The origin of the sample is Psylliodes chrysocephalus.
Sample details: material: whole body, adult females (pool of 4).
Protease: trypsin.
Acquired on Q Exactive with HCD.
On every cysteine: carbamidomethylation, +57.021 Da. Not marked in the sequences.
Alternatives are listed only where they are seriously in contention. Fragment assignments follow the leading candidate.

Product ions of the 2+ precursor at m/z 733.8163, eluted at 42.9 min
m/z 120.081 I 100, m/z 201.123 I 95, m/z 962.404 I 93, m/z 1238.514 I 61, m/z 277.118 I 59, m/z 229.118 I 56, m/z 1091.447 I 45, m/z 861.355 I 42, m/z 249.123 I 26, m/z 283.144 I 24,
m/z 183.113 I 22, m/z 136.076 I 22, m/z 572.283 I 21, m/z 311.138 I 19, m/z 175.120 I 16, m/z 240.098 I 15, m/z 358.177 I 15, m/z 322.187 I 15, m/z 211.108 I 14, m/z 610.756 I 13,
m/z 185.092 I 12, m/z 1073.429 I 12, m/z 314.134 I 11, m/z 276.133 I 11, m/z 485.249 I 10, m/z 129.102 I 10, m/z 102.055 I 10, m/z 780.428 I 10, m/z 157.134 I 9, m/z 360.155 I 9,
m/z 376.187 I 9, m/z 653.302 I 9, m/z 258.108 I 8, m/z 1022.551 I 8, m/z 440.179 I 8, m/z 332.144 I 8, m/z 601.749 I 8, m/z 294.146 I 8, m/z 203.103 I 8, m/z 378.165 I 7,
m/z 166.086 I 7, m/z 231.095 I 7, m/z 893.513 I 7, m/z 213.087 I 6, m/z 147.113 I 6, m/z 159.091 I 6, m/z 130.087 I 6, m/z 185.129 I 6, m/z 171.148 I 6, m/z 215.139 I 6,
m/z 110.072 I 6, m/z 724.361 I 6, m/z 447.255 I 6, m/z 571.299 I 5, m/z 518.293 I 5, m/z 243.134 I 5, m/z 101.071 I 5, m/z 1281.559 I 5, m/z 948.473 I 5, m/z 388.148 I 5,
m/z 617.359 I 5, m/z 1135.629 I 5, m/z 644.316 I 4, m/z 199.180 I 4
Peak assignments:
175.120	y1 +R
322.187	y2 +F
485.249	y3 +Y
572.283	y4 +S
861.355	y6 +EC
962.404	y7 +T
1091.447	y8 +E
1238.514	y9 +F
229.118	b2 +EV
376.187	b3 +F
1073.429	y8-H2O
610.756	y9-H2O 2+
211.108	b2-H2O
358.177	b3-H2O
102.055	a1
201.123	a2
249.123	internal FE-CO
277.118	internal FE
283.144	internal YF-CO
311.138	internal YF
360.155	internal FET-H2O
378.165	internal FET
120.081	immonium F
136.076	immonium Y
Likeliest peptide: EVFETECSYFR
Posterior probability: 99%
Competing matches: none close
Modified residues: only the fixed ones
Bond coverage: 8 of 10
Source protein: Pulmonary surfactant-associated protein B (PSYICH_LOCUS5570, A0A9P0CT77)
Residues: 105-115
Neutral mass: 1465.618 Da
Stretches of unproven order: E1-V2, E6-C7